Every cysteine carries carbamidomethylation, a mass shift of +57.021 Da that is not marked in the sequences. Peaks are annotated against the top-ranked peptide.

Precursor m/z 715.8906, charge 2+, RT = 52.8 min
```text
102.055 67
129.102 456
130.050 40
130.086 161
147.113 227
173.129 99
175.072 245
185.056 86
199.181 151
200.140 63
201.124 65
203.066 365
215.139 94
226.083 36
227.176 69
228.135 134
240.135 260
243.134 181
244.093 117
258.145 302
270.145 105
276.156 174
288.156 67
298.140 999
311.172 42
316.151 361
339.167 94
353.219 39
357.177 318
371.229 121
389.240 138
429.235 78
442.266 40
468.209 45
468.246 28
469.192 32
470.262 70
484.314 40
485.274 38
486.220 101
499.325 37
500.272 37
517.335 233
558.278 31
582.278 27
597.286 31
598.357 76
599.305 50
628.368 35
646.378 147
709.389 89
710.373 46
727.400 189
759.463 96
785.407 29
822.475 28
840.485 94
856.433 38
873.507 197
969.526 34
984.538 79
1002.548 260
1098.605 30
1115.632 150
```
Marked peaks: {"147.113": "y1 +K", "276.156": "y2 +E", "389.240": "y3 +I", "517.335": "y4 +K", "646.378": "y5 +E", "759.463": "y6 +L", "873.507": "y7 +N", "1002.548": "y8 +E", "1115.632": "y9 +L", "203.066": "b2 +DS", "316.151": "b3 +L", "429.235": "b4 +L", "558.278": "b5 +E", "785.407": "b7 +NL", "129.102": "y1-H2O", "130.086": "y1-NH3", "258.145": "y2-H2O", "371.229": "y3-H2O", "499.325": "y4-H2O", "628.368": "y5-H2O", "984.538": "y8-H2O", "1098.605": "y9-NH3", "185.056": "b2-H2O", "298.140": "b3-H2O", "175.072": "a2", "288.156": "a3", "173.129": "int(SL-CO)", "199.181": "int(LL-CO)", "200.140": "int(NL-CO)", "201.124": "int(SL)", "215.139": "int(LE-CO)", "226.083": "int(EN-H2O)", "227.176": "int(LL)", "228.135": "int(NL)", "243.134": "int(LE)", "244.093": "int(EN)", "339.167": "int(LEN-H2O)", "357.177": "int(LEN)", "470.262": "int(LLEN)", "484.314": "int(LEKI)", "485.274": "int(NLEK)", "486.220": "int(ENLE)", "500.272": "int(EKIE)", "102.055": "E immonium"}
Top hit: DSLLENLEKIEK
Match confidence: secure
Close rivals: n/a
Modifications: none; Chemical formula: C62H107N15O23; Precursor error: +0.2 ppm

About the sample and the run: Species: Homo sapiens. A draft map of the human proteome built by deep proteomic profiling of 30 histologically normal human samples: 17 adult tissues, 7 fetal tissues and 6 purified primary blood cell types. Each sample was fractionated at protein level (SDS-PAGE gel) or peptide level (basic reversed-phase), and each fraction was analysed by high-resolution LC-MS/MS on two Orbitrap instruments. Experimental condition: clinical group: histologically normal; time: adult; material: B cells; extract: basic reversed-phase peptide fractionation; method: basic reversed-phase fractionation, LTQ Orbitrap Velos; fraction: 30. Fragmented by HCD.